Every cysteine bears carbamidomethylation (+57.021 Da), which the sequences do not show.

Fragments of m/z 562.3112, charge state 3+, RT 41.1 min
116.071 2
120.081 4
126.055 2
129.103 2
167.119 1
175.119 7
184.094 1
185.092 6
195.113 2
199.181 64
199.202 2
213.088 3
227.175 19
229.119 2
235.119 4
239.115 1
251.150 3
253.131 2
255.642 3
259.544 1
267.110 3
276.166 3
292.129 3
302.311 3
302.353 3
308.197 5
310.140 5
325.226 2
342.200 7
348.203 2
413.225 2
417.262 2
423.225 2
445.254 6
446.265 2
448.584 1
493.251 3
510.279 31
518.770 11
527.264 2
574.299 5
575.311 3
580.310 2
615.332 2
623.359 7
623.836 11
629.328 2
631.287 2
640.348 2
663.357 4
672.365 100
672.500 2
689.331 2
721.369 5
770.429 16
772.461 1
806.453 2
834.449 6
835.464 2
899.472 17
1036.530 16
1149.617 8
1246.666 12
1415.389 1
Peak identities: 120.081: F immonium | 167.119: int. PP-CO | 175.119: y1 | 185.092: int. DP-CO | 195.113: int. PP | 199.181: a2 | 213.088: int. DP | 227.175: b2 | 229.119: int. LD | 235.119: int. PH | 239.115: int. HT | 251.150: int. LH | 255.642: y4++ | 267.110: int. HE | 276.166: y2 | 308.197: int. PPL | 310.140: int. DPP | 342.200: b3 | 348.203: int. PLH | 413.225: y3 | 423.225: int. LDPP | 445.254: int. PPLH | 493.251: y4-NH3 | 510.279: y4 | 518.770: y8++ | 527.264: int. LHEF | 574.299: int. PPLHE | 575.311: y9++ | 623.359: y5 | 623.836: y10++ | 663.357: y11-H2O++ | 672.365: y11++ | 721.369: y12-NH3++ | 770.429: y6 | 899.472: y7 | 1036.530: y8 | 1149.617: y9 | 1246.666: y10
What it could be:
- LLDPPLHEFLPHTR - high
Elemental formula: C79H121N21O20; Calculated mass: 1683.9097 Da; Share of listed intensity explained: 89%; Cleavages seen: 12 of 13; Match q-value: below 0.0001; Residues whose order the peaks leave open: none

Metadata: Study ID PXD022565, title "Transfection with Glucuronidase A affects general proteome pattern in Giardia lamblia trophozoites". Sample: Giardia duodenalis assemblage B. Sample conditions: strain: WBC6; material: trophozoites; genotype: wild type (untransfected); medium: modified TYI-S-33. Digested with trypsin. Tandem mass spectra were obtained on Q Exactive HF by means of HCD fragmentation.